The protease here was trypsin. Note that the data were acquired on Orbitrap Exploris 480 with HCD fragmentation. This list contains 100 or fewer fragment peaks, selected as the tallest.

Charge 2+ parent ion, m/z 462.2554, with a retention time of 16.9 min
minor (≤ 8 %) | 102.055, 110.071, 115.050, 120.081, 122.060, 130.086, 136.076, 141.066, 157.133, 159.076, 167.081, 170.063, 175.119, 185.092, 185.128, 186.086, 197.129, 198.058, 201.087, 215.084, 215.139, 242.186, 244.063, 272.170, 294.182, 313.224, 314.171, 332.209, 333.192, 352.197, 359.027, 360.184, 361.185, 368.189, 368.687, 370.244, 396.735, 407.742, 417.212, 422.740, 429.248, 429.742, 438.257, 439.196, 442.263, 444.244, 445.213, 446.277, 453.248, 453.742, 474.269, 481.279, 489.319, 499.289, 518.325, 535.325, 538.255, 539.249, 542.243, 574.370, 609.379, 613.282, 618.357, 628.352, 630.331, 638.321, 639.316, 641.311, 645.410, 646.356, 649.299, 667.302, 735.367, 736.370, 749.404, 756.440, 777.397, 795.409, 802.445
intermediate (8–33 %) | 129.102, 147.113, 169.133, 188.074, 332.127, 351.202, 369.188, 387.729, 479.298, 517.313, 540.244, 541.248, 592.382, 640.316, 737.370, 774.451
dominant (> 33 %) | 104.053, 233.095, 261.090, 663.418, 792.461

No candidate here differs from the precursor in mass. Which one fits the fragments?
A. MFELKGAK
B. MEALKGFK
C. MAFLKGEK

Candidate B: MEALKGFK.

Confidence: near certain, 99%
Annotated peaks: y(1) 147.113; y(2) 294.182; y(3) 351.202; y(4) 479.298; y(5) 592.382; y(6) 663.418; y(6)++ 332.209; y(7) 792.461; y(7)++ 396.735; b(2) 261.090; b(3) 332.127; b(4) 445.213; b(6) 630.331; b(7) 777.397; y(1)-H2O 129.102; y(1)-NH3 130.086; y(3)-H2O 333.192; y(7)-H2O 774.451; y(7)-H2O++ 387.729; a(2) 233.095; a(7) 749.404; precursor-H2O++ 453.248; precursor-NH3++ 453.742; internal AL-CO 157.133; internal AL 185.128; internal EA 201.087; internal LK 242.186; internal ALK 313.224; internal EAL 314.171; internal ALKG 370.244; internal EALK 442.263; internal LKGF 446.277; imm. E 102.055; imm. M 104.053; imm. F 120.081